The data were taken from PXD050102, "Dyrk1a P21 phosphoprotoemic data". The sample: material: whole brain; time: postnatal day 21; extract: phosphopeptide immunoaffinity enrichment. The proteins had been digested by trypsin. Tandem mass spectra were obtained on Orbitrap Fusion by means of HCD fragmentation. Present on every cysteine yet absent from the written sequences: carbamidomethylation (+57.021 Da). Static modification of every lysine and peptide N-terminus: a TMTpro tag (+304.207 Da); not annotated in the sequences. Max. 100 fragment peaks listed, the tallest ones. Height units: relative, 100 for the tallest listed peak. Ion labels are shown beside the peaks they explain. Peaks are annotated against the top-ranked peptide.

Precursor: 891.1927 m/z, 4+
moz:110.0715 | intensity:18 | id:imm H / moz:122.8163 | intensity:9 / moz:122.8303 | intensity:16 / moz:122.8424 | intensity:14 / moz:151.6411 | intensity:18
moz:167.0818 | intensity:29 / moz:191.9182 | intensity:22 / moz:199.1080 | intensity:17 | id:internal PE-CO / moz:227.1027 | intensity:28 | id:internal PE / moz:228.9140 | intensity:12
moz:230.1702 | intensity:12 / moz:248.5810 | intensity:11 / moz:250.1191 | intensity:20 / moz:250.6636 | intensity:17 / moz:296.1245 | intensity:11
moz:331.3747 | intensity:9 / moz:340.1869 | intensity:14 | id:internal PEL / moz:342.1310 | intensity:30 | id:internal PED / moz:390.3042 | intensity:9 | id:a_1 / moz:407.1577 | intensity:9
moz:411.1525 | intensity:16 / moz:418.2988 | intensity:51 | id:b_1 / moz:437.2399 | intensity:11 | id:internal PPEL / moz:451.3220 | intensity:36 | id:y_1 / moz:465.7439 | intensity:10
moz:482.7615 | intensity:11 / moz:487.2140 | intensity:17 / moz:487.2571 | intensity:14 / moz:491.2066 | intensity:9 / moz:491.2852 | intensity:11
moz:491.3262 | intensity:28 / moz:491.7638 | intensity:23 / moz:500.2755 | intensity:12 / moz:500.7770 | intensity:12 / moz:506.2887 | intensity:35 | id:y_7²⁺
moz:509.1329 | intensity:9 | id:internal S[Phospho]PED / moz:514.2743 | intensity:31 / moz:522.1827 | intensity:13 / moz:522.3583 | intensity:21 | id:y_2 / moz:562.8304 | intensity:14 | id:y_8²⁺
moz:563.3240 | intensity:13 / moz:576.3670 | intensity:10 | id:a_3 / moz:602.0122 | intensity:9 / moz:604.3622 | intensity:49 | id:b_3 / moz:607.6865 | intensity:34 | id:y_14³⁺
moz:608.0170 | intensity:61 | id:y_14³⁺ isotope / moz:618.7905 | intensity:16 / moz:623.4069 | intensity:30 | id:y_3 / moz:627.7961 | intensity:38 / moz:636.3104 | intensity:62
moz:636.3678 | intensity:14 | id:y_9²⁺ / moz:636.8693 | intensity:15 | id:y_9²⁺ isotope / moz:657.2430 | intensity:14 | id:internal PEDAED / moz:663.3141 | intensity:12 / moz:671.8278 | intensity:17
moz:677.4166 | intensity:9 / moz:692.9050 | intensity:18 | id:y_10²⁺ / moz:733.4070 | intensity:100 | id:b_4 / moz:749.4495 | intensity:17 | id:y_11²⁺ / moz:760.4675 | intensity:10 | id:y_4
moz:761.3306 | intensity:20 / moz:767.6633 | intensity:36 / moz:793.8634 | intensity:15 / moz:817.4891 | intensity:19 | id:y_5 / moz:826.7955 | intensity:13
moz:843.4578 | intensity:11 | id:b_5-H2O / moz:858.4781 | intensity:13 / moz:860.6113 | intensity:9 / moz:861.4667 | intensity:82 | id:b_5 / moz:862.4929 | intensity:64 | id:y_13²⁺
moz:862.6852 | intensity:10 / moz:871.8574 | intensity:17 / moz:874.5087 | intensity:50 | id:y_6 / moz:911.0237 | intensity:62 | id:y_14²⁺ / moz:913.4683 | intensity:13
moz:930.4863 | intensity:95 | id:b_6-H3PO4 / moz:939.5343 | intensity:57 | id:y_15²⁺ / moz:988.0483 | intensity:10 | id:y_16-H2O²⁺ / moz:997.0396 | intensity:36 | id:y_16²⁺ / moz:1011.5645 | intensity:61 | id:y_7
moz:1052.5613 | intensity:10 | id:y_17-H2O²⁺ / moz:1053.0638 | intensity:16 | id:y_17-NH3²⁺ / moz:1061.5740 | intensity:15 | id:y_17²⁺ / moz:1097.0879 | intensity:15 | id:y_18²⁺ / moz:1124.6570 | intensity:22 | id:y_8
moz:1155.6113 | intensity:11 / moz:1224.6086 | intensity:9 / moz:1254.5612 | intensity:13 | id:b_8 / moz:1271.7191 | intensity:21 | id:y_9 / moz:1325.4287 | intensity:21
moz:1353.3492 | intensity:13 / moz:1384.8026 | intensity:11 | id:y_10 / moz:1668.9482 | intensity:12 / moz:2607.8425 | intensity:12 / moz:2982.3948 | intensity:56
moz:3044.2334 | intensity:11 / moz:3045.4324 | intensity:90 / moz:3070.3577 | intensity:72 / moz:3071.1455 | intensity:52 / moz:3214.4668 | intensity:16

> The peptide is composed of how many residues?
Number of residues: 27.

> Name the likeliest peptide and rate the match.
IGEEQS[Phospho]PEDAEDGPPELLFIHGGHTAK
ID confidence: confident